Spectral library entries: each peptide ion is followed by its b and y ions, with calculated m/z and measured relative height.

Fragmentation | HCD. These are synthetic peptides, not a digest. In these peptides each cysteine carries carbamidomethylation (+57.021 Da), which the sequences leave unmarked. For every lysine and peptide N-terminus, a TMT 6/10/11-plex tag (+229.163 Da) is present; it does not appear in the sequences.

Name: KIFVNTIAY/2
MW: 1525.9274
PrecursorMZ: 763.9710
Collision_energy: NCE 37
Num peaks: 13
182.081 6 y1
253.118 5 y2
473.828 25 b4²⁺
530.850 100 b5²⁺
581.373 80 b6²⁺
587.428 11 b1
637.915 11 b7²⁺
673.434 5 b8²⁺
700.512 5 b2
847.581 7 b3
946.649 5 b4
1060.692 9 b5
1161.740 5 b6

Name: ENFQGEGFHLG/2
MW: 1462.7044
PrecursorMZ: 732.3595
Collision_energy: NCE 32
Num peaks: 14
189.123 1 y2
326.182 27 y3
359.213 5 b1
473.251 6 y4
530.272 5 y5
620.324 6 b3
638.301 100 b9²⁺
694.843 21 b10²⁺
716.336 3 y7
748.383 14 b4
805.404 5 b5
934.447 12 b6
991.463 25 y9
1138.537 45 b8

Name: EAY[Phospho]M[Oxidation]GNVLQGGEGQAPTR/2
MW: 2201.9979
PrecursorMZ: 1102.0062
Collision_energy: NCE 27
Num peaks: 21
175.119 24 y1
359.213 71 b1
373.219 100 y3
430.250 28 b2
444.257 51 y4
629.337 95 y6
673.280 34 b3
815.401 23 y8
820.315 20 b4
872.422 84 y9
991.379 22 b6
1000.481 66 y10
1090.448 45 b7
1113.565 57 y11
1203.532 48 b8
1212.633 16 y12
1331.590 56 b9
1383.698 28 y14
1388.612 12 b10
1574.676 34 b12
1830.793 24 b15

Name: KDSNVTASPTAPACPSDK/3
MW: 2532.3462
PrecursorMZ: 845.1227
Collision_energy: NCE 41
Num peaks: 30
294.218 1 b1²⁺
338.197 10 y4²⁺
351.731 31 b2²⁺
376.276 81 y1
395.247 6 b3²⁺
418.213 10 y5²⁺
452.269 52 b4²⁺
491.303 16 y2
501.803 38 b5²⁺
552.327 60 b6²⁺
578.335 21 y3
587.428 8 b1
587.845 51 b7²⁺
631.361 44 b8²⁺
675.387 100 y4
679.888 2 b9²⁺
702.455 14 b2
730.411 7 b10²⁺
765.930 1 b11²⁺
789.487 2 b3
835.418 18 y5
903.530 15 b4
906.455 11 y6
1002.598 8 b5
1003.508 30 y7
1074.545 4 y8
1103.646 7 b6
1174.683 8 b7
1261.715 7 b8
1272.646 2 y10

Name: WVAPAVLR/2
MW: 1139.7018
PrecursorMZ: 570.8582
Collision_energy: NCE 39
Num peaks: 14
175.119 100 y1
288.203 7 y2
387.271 3 y3
416.250 50 b1
458.309 2 y4
515.318 38 b2
555.361 25 y5
586.355 60 b3
626.398 28 y6
683.408 3 b4
725.467 38 y7
754.445 46 b5
853.513 27 b6
966.597 8 b7

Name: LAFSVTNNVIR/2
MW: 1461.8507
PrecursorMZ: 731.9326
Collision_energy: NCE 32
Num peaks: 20
175.119 54 y1
288.203 7 y2
343.254 82 b1
387.271 5 y3
414.291 58 b2
501.314 10 y4
561.360 32 b3
615.357 7 y5
648.392 22 b4
716.405 18 y6
747.460 33 b5
815.473 13 y7
848.508 17 b6
902.505 42 y8
962.551 14 b7
1049.574 61 y9
1076.594 32 b8
1120.611 100 y10
1175.662 27 b9
1288.746 23 b10

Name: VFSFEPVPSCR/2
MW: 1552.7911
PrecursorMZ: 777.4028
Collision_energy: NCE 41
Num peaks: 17
175.119 59 y1
329.239 97 b1
335.150 12 y2
422.182 5 y3
476.307 35 b2
519.234 53 y4
563.339 58 b3
618.303 3 y5
710.407 35 b4
715.356 100 y6
839.450 71 b5
844.398 8 y7
936.503 22 b6
991.467 7 y8
1035.571 8 b7
1078.499 17 y9
1225.567 27 y10